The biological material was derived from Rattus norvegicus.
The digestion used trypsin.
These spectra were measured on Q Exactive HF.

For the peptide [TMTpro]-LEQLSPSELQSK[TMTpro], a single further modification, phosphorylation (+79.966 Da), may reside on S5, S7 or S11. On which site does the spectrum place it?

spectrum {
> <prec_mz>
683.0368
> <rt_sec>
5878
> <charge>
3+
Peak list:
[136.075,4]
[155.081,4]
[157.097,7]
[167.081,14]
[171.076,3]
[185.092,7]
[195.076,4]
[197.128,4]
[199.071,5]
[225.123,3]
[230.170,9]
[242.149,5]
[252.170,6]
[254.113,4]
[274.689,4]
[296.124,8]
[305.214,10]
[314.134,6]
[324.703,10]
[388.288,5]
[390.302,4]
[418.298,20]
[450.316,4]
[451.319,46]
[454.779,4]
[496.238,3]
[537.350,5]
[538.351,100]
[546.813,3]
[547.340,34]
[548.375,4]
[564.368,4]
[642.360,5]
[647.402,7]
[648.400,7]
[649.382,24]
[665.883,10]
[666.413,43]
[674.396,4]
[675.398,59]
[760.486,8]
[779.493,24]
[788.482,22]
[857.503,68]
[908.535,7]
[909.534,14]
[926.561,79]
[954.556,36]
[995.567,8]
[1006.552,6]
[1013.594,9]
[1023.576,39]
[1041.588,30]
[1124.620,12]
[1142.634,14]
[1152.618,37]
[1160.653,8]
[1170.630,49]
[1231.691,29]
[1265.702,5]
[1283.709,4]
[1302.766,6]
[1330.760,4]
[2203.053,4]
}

The site of modification is S5; the peptide is [TMTpro]-LEQLS[Phospho]PSELQSK[TMTpro]. y7²⁺ at 546.813 and y6 at 995.567 will fit S5 but will not fit S7. A fit to y2 at 538.351, y3 at 666.413 and y4 at 779.493 is obtained with S5 and not with S11.

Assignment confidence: confident, 99%
Ion assignments: 538.351 y2; 857.503 b5-H3PO4; 675.398 b3; 1170.630 b8-H3PO4; 451.319 y1; 666.413 y3; 954.556 b6-H3PO4; 547.340 b2; 1041.588 b7-H3PO4; 649.382 y3-NH3; 779.493 y4; 788.482 b4; 418.298 b1; 167.081 int(PS-H2O); 324.703 y3-H2O²⁺; 305.214 intact tag; 296.124 int(PSE-H2O); 995.567 y6; 760.486 a4; 908.535 y5; 648.400 y3-H2O; 185.092 int(PS); 157.097 int(PS-CO); 647.402 a3; 314.134 int(PSE); 242.149 int(QL); 390.302 a1; 1283.709 b9-H3PO4; 546.813 y7²⁺